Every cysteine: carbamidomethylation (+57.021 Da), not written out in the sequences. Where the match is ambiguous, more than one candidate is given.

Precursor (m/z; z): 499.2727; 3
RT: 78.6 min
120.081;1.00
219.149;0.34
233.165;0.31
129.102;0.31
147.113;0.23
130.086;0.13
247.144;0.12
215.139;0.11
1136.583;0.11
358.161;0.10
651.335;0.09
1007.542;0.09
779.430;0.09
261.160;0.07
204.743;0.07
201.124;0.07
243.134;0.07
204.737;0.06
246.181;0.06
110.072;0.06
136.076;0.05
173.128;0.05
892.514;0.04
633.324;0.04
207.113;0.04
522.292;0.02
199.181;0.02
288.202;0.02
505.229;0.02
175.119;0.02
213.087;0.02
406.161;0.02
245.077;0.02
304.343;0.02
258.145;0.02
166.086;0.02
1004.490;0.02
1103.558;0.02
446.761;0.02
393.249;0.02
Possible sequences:
- VFIEDLKEEFVK (almost certain)
PTMs: none | Molecular formula: C71H110N14O21 | Calculated monoisotopic mass: 1494.7970 Da | Precursor mass error: -0.5 ppm | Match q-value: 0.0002 | Residues the ladder does not order: V1-F2
Fragment ions: {"imm F": 120.081, "y1-H2O": 129.102, "y1-NH3": 130.086, "y1": 147.113, "internal IE-CO": 215.139, "a2": 219.149, "internal FI-CO": 233.165, "internal IE": 243.134, "internal ED": 245.077, "y2": 246.181, "b2": 247.144, "internal KE": 258.145, "internal FI": 261.160, "internal IED": 358.161, "y3": 393.249, "internal EEF": 406.161, "y7^2+": 446.761, "internal FIED": 505.229, "y4": 522.292, "y5-H2O": 633.324, "y5": 651.335, "y6": 779.430, "y7": 892.514, "y8": 1007.542, "b9": 1103.558, "y9": 1136.583}

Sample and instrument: Protein digestion was performed with trypsin. The mass spectrometer was Q Exactive.